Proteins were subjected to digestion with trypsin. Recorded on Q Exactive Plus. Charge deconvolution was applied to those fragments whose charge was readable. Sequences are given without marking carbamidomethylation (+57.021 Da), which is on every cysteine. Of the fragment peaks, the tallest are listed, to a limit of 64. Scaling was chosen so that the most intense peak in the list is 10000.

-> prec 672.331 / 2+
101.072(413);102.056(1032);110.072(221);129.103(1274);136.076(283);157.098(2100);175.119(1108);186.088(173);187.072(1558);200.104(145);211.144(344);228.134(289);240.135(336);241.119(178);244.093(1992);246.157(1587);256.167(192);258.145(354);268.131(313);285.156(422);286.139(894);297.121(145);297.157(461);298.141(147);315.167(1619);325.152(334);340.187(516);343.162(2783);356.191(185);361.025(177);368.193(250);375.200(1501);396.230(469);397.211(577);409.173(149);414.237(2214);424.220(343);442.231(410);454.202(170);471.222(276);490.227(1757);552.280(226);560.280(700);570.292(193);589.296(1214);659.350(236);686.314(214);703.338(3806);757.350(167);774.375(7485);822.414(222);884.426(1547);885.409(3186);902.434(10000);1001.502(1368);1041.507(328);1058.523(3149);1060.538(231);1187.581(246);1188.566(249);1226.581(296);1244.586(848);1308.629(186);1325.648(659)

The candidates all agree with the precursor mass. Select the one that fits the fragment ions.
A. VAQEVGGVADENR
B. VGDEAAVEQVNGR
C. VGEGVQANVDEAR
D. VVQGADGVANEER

Final answer: C, VGEGVQANVDEAR. Matched b and y ions stand at 3 for A, 4 for B, 16 for C and 4 for D.

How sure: 99%
Peaks accounted for: y8+ (902.434), y7+ (774.375), y6+ (703.338), y8-NH3+ (885.409), y10+ (1058.523), b4+ (343.162), a5+ (414.237), b2+ (157.098), int(GEG) (244.093), y4+ (490.227), a4+ (315.167), y2+ (246.157), int(GE) (187.072), y8-H2O+ (884.426), y3+ (375.200), y9+ (1001.502), a2+ (129.103), y5+ (589.296), y1+ (175.119), immonium E (102.056), b3+ (286.139), y12+ (1244.586), int(GVQ) (285.156), immonium Q (101.072), b5+ (442.231), a3+ (258.145), b5-H2O+ (424.220), b4-H2O+ (325.152), y10-NH3+ (1041.507), b3-H2O+ (268.131), y12-H2O+ (1226.581), int(VQ) (228.134), b6-H2O+ (552.280), y6-NH3+ (686.314), b6+ (570.292), int(GVQA) (356.191), int(AN) (186.088), y7-NH3+ (757.350), int(QA) (200.104)